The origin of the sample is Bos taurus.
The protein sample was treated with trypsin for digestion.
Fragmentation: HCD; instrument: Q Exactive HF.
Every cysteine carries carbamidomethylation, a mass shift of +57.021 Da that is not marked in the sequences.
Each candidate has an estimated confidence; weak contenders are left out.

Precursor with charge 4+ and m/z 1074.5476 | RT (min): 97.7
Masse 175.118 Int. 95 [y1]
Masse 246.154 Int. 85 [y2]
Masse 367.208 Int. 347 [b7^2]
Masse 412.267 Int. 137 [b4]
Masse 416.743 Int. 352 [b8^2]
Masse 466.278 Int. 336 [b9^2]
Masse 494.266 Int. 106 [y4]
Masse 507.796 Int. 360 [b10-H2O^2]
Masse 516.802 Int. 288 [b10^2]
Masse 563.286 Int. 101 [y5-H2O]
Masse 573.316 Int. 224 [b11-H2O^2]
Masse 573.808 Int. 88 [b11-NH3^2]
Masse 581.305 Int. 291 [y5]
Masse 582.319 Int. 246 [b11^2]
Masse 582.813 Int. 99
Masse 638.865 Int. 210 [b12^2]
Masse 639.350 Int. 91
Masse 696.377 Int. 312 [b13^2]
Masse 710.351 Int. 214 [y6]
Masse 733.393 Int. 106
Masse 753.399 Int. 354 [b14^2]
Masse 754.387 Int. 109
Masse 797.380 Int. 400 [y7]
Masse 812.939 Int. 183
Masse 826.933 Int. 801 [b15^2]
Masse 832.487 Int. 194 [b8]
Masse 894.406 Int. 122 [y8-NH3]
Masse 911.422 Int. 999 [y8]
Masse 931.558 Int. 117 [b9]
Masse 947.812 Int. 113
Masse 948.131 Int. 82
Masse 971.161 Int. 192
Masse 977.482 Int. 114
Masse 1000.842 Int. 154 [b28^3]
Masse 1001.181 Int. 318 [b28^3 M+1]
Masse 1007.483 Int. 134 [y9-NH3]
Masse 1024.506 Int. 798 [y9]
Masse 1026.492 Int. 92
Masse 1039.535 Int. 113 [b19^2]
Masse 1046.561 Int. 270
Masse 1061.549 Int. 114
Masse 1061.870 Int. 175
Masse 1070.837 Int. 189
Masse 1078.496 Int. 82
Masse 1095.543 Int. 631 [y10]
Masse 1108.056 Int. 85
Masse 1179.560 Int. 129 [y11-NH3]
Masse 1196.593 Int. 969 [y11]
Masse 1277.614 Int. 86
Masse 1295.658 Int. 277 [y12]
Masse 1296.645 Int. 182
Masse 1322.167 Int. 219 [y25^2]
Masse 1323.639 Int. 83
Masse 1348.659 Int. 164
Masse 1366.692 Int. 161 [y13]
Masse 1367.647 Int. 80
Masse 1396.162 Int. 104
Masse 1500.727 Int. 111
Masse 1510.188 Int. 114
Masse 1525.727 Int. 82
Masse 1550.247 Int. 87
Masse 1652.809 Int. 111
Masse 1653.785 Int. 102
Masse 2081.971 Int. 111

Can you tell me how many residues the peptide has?
Peptide length = 40 residues.

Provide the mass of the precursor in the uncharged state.
Neutral mass = 4 × (m/z − 1.00728) = 4294.161 Da.

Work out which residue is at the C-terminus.
Arginine [R].

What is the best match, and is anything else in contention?
RAALPSHVVTMLDNFPTNLHPMSQLSAAVTALNSESTFAR
ID confidence: very strong

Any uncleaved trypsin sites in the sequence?
1 skipped, after R1.

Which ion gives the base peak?
m/z 911.422 = y8; the last 8 residues (NSESTFAR), charge 1+.